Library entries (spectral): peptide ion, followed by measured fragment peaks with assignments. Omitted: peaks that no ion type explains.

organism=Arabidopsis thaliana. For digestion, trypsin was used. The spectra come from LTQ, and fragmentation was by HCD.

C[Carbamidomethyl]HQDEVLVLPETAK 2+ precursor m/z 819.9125
110.071:10% "imm(H)"
129.102:16% "y1-H2O"
130.086:7% "y1-NH3"
147.112:20% "y1"
213.159:6% "int(VL)"
218.150:12% "y2"
227.101:11% "int(PE)"
270.102:11% "a2"
280.086:6% "b2-H2O"
298.096:96% "b2"
310.139:11% "int(PET-H2O)"
319.197:24% "y3"
328.151:11% "int(PET)"
399.185:7% "int(PETA)"
426.154:23% "b3"
527.285:10% "y5-H2O"
541.181:13% "b4"
545.292:100% "y5"
640.370:9% "y6-H2O"
658.376:35% "y6"
670.223:16% "b5"
739.896:10% "y13++"
757.451:14% "y7"
769.290:25% "b6"
810.906:14% "prec-H2O++"
811.402:18% "prec-NH3++"
870.532:15% "y8"
882.374:20% "b7"
969.597:10% "y9"
981.442:28% "b8"
1094.525:21% "b9"
1098.641:7% "y10"
1213.665:12% "y11"
1214.675:13% "y11 13C"
1324.711:8% "y12-NH3"
1341.732:15% "y12"
Confidence: 99%

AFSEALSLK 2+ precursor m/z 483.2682
120.081:100% "imm(F)"
129.102:26% "y1-H2O"
130.086:16% "y1-NH3"
147.112:29% "y1"
191.117:42% "a2"
219.113:10% "b2"
260.196:7% "y2"
288.117:5% "int(SEA)"
322.187:6% "y6-NH3++"
347.228:8% "y3"
474.757:10% "prec-NH3++"
531.349:7% "y5"
747.424:23% "y7"
Confidence: 99%

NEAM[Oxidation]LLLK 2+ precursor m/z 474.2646
102.055:22% "imm(E)"
129.102:86% "y1-H2O"
130.086:51% "y1-NH3"
147.112:100% "y1"
216.097:52% "a2"
226.082:22% "b2-H2O"
244.092:26% "b2"
260.196:49% "y2"
373.280:13% "y3"
486.365:10% "y4"
633.401:18% "y5"
640.437:30% "y6-CH4SO"
704.435:38% "y6"
Confidence: 99%

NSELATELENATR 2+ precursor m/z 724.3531
102.055:70% "imm(E)"
175.119:67% "y1"
202.081:100% "b2"
313.114:30% "b3-H2O"
331.123:84% "b3"
590.288:79% "y5"
616.300:79% "b6"
667.341:30% "y12++"
703.376:34% "y6"
832.422:30% "y7"
933.462:66% "y8"
1004.497:80% "y9"
1117.580:31% "y10"
Confidence: 99%

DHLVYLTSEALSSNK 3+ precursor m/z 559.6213
102.055:57% "imm(E)"
129.102:83% "y1-H2O"
136.075:73% "imm(Y)"
147.113:76% "y1"
253.092:54% "b2"
261.158:100% "y2"
348.189:33% "y3"
366.176:56% "b3"
435.219:91% "y4"
465.245:82% "b4"
548.303:54% "y5"
619.340:56% "y6"
628.309:69% "b5"
741.391:46% "b6"
835.413:38% "y8"
Confidence: 99%